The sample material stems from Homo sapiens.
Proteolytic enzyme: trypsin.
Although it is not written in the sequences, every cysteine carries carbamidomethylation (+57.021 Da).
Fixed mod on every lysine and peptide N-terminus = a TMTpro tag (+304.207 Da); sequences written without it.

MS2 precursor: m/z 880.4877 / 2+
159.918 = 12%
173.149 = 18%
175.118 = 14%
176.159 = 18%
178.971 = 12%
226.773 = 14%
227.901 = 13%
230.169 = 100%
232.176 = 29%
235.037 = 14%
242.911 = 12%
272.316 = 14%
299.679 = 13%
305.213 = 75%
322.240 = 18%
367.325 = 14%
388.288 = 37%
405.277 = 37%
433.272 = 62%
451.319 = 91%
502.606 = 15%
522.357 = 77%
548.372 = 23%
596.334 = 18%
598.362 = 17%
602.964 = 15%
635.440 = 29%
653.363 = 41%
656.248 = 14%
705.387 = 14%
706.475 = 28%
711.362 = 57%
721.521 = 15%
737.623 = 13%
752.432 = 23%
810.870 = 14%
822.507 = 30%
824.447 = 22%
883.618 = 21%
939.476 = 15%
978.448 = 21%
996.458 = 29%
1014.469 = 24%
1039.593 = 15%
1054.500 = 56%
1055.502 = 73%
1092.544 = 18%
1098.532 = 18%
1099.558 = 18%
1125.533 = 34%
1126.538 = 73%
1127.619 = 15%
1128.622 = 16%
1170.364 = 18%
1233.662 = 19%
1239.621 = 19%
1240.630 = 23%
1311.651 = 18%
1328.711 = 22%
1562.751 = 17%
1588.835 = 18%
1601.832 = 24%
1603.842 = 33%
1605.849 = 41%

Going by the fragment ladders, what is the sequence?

The precursor appears at m/z 880.4877 with charge 2+; its neutral mass is 1758.961 Da.

y ions: C-terminus first, starting mass water plus a proton (19.018):
y1 451.319: +432.301 = K(+304.21)
y2 522.357: +71.038 = A
y3 635.440: +113.083 = L/I
y4 706.475: +71.035 = A
Remaining mass between the last y ion and MH+: 1053.49 = a gap, not read here

The b series is read from the N-terminus and starts from a proton (1.007):
b1 433.272: +432.265 = Q with the terminal +304.21
b2 596.334: +163.062 = Y
b3 711.362: +115.028 = D
b4 824.447: +113.085 = L/I
b5 939.476: +115.029 = D
b6 1054.500: +115.024 = D
b7 1125.533: +71.033 = A
Last b -> MH+ - H2O (whole peptide): 616.42 = a gap, not read here

For the matched peptide, QYDIDDAIAK, the calculated mass is 1758.965 Da. Caveat: nothing in these steps tells L from I.

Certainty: confident
Peak labels: 451.319 (y1) | 522.357 (y2) | 305.213 (cleaved tag) | 1055.502 (b6 13C) | 433.272 (b1) | 711.362 (b3) | 1054.500 (b6) | 405.277 (a1) | 1125.533 (b7) | 635.440 (y3) | 706.475 (y4) | 824.447 (b4) | 596.334 (b2) | 939.476 (b5)